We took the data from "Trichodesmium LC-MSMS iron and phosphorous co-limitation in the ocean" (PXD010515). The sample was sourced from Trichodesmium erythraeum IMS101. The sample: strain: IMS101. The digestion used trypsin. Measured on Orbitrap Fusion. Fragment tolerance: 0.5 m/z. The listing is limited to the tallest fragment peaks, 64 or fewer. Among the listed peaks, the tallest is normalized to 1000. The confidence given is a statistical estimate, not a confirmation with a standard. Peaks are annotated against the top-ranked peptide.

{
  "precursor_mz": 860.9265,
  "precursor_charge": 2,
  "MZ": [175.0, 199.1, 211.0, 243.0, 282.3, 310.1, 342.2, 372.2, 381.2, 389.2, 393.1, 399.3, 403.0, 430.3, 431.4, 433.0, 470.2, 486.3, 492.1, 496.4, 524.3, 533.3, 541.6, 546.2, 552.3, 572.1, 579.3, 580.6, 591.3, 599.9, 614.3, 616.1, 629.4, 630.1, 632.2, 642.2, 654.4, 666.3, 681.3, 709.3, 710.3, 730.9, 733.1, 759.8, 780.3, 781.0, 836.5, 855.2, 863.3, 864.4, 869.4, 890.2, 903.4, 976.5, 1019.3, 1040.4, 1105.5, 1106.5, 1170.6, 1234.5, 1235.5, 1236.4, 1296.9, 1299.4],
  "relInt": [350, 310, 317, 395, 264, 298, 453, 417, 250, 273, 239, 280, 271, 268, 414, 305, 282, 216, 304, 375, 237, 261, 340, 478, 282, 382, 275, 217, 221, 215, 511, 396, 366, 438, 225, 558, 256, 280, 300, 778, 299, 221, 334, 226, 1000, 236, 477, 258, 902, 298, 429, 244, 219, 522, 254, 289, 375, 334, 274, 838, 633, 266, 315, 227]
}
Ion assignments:
  175.0 y1
  433.0 y3
  546.2 y4
  709.3 y5
  780.3 y6
  1040.4 y8
  211.0 b2
  310.1 b3
  552.3 b5
  681.3 b6
  282.3 a3
  524.3 a5
  710.3 y5 iso1
Suggested sequence: [Gln->pyro-Glu]-QVVIEELM[Oxidation]AYLEER [high, 99%]
Modifications: cyclisation to pyroglutamate on the N-terminus and oxidation on M8 | Error: -0.3 ppm | Explained intensity: 23% | Cleavages seen: 9 of 13 | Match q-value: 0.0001 | From protein: ATPase involved in DNA repair (Tery_0159, Q11A21) | Taxon: Trichodesmium erythraeum | Observed mass: 1719.838 Da | Order not shown by the fragments: Q1-V2, I4-E5, L7-M8